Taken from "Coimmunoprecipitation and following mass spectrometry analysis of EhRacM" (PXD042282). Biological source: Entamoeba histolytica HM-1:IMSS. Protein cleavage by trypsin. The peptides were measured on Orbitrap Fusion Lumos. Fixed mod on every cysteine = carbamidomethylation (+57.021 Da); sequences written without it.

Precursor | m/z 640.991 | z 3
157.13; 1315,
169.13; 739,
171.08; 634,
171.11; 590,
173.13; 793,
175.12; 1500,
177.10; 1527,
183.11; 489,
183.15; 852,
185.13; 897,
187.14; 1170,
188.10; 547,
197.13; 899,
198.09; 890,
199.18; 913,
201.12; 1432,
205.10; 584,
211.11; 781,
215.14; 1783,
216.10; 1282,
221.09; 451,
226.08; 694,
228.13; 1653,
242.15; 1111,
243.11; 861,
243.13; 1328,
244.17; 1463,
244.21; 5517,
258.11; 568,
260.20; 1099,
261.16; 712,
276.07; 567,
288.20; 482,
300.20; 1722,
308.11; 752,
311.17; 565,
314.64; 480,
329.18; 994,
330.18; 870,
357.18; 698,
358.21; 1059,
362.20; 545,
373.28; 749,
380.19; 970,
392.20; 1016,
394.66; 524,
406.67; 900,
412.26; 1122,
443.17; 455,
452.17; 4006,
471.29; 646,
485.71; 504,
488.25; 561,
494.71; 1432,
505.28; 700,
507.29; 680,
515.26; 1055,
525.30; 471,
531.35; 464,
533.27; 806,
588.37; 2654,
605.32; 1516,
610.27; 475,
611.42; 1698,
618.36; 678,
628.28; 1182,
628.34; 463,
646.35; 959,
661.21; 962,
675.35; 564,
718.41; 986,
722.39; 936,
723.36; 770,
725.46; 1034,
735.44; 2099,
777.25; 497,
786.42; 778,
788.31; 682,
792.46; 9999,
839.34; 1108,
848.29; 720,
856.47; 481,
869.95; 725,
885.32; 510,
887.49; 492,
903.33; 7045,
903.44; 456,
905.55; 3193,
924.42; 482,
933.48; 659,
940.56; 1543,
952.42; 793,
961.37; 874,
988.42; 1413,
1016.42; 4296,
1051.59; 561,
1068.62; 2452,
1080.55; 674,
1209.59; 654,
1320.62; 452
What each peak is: [(260.20, "y2 +IK"), (373.28, "y3 +L"), (187.14, "y3++"), (531.35, "y5 +SA"), (588.37, "y6 +G"), (735.44, "y7 +F"), (792.46, "y8 +G"), (905.55, "y9 +I"), (243.13, "b2 +LE"), (380.19, "b3 +H"), (628.28, "b5 +TM(+15.99)"), (314.64, "b5++"), (788.31, "b6 +C"), (394.66, "b6++"), (903.33, "b7 +D"), (452.17, "b7++"), (1016.42, "b8 +I"), (718.41, "y7-NH3"), (610.27, "b5-H2O"), (839.34, "b7-CH4SO"), (885.32, "b7-H2O"), (443.17, "b7-H2O++"), (952.42, "b8-CH4SO"), (215.14, "a2"), (988.42, "a8"), (198.09, "internal GSA-H2O"), (216.10, "internal GSA"), (329.18, "internal GSAL")]
Assignment: LEHTM(+15.99)CDIIGFGSALIK (confidence 99%)
PTMs: oxidation on M5 | Theoretical neutral mass: 1919.9485 Da | Protein match: NAD(+) diphosphatase (EHI_050760, C4LTU6) | Location: 97-113 | Order not fixed by the main ion series: L1-E2, T4-M5, S13-A14, I16-K17